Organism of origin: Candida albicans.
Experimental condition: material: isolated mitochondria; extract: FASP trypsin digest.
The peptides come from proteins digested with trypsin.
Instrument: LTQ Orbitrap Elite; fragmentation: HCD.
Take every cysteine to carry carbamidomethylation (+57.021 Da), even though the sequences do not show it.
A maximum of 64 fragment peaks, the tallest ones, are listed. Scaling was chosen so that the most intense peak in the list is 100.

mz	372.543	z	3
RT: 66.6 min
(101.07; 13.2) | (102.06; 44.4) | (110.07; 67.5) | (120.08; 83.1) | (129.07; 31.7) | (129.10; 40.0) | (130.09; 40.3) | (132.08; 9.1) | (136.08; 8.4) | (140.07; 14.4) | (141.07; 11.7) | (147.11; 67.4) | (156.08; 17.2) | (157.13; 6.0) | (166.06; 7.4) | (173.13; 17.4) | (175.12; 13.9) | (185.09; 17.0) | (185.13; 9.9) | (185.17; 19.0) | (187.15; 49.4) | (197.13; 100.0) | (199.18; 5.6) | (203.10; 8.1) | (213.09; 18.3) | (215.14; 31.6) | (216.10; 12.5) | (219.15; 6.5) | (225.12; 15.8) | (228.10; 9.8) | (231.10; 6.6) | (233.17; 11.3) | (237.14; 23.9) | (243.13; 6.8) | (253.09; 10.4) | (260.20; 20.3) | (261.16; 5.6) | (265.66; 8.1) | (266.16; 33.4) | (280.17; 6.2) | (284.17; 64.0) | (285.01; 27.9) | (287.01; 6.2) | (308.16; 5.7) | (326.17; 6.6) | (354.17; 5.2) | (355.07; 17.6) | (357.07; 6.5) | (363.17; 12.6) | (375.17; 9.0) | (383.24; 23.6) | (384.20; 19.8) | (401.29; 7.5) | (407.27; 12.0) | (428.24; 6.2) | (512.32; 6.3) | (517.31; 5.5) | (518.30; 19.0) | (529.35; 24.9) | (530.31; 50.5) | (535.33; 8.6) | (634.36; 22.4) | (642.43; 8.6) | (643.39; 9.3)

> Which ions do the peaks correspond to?
- immonium F, 120.08
- immonium H, 110.07
- y1, 147.11
- y2, 284.17
- y4, 530.31
- a1, 102.06
- y1-NH3, 130.09
- y1-H2O, 129.10
- y2-H2O, 266.16
- a2, 215.14
- y3, 383.24
- internal-FVH, 384.20
- b2-H2O, 225.12
- y5, 643.39
- y4^2, 265.66
- b2, 243.13
- y7-H2O^2, 428.24
- b3-H2O, 354.17

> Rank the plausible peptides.
ELETIFVHK
Reliability: 99%
Could also be: n/a